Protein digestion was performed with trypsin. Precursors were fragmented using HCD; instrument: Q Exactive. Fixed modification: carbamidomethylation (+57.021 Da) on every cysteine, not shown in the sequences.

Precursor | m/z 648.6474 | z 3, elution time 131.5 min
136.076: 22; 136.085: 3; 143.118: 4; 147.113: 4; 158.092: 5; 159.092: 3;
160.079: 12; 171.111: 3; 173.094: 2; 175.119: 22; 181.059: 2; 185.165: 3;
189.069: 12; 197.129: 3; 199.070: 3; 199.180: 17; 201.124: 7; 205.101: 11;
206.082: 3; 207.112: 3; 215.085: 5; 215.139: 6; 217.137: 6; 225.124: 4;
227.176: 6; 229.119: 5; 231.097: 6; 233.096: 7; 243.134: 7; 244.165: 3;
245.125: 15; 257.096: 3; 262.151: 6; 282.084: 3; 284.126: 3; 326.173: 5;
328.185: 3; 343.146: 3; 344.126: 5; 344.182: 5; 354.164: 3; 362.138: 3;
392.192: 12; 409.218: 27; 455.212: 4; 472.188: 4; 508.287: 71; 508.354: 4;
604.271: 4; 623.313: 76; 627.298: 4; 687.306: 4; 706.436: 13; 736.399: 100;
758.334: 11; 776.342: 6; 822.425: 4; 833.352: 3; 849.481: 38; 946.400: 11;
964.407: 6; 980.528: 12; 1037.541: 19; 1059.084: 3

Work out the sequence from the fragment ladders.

The neutral mass of the precursor (m/z 648.6474, 3+) is 1942.920 Da.

y series from the C-terminal end, starting value H2O + H+ (19.018):
y1 175.119: +156.101 = R
y2 262.151: +87.032 = S
y3 409.218: +147.067 = F
y4 508.287: +99.069 = V
y5 623.313: +115.026 = D
y6 736.399: +113.086 = L/I
y7 849.481: +113.082 = L/I
y8 980.528: +131.047 = M
y9 1037.541: +57.013 = G
Beyond the last y ion, up to the whole peptide (MH+): 906.39 = unidentified residues

Series: b; read from: N-terminus; start: a proton (1.007):
b2 233.096: +232.089 = tentatively M + T, order unknown
b3 362.138: +129.042 = E
b5 604.271: +242.133 = tentatively E + L/I, or K + N, order unknown
b7 776.342: +172.071 = tentatively A + T, order unknown
b9 964.407: +188.065 = tentatively G + M, or S + T, order unknown

Between the cleavages of b 776.342 and y 1037.541, by the precursor mass: 131.05 = M

Reading, N- to C-terminus: (232.089 Da)E(242.133 Da)(172.071 Da)MGMLLDVFSR (unresolved stretches are given as masses). Any L could be I.

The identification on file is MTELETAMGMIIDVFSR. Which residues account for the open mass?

232.089 Da is MT, whose residues add up to 232.088.
242.133 Da is LE, whose residues add up to 242.127.
172.071 Da is TA, whose residues add up to 172.085.
The peptide's calculated mass is 1942.920 Da.

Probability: 99%
Identified fragments: y1 = 175.119, y2 = 262.151, y3 = 409.218, y4 = 508.287, y5 = 623.313, y6 = 736.399, y7 = 849.481, y8 = 980.528, y9 = 1037.541, b2 = 233.096, b3 = 362.138, b5 = 604.271, b7 = 776.342, b9 = 964.407, y1-NH3 = 158.092, y2-NH3 = 245.125, y3-NH3 = 392.192, b2-H2O = 215.085, b3-H2O = 344.126, b6-H2O = 687.306, b7-H2O = 758.334, b9-H2O = 946.400, a2 = 205.101, int MG = 189.069, int II-CO = 199.180, int ID-CO = 201.124, int EL-CO = 215.139, int EL-H2O = 225.124, int II = 227.176, int ID = 229.119, int TE = 231.097, int EL = 243.134, int TEL-H2O = 326.173, int IDV = 328.185, int TEL = 344.182